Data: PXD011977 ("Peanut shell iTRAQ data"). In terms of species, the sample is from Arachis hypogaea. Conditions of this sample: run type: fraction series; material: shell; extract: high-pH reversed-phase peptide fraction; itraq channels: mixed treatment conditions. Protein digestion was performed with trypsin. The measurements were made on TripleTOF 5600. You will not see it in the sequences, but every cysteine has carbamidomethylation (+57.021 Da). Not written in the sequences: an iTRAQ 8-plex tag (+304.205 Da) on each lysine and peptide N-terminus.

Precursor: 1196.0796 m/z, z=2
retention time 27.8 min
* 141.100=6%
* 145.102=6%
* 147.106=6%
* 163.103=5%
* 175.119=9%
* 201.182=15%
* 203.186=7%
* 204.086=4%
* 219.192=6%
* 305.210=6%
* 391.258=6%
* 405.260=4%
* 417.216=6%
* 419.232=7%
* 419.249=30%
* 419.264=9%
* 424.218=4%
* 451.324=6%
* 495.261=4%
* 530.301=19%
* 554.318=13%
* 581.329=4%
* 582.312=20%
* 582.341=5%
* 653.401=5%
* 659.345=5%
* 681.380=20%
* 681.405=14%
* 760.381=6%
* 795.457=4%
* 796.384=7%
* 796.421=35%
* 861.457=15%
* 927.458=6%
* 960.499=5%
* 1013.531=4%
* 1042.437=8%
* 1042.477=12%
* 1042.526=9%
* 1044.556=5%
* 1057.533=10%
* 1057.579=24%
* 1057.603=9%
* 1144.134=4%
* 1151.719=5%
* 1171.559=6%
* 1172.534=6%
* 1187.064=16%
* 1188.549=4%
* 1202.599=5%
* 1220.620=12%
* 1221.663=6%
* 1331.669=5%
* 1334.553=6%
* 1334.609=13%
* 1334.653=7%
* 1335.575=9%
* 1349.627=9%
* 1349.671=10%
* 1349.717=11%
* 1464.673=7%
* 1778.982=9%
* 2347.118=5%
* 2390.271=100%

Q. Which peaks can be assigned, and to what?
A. y1 (175.119), y3 (417.216), y4 (530.301), y5 (659.345), y6 (760.381), y7 (861.457), y8 (960.499), y9 (1057.579), y10 (1220.620), y11 (1349.671), y12 (1464.673), b1 (419.249), b2 (582.312), b3 (681.380), b4 (796.421), b5 (927.458), b6 (1042.477), b8 (1334.609), y10-H2O (1202.599), y11-H2O (1331.669), a1 (391.258), a2 (554.318), a3 (653.401), precursor-H2O++ (1187.064), whole tag (305.210)

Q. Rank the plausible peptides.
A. NYVDMDEYPVTTELQNR
Estimated probability: 99%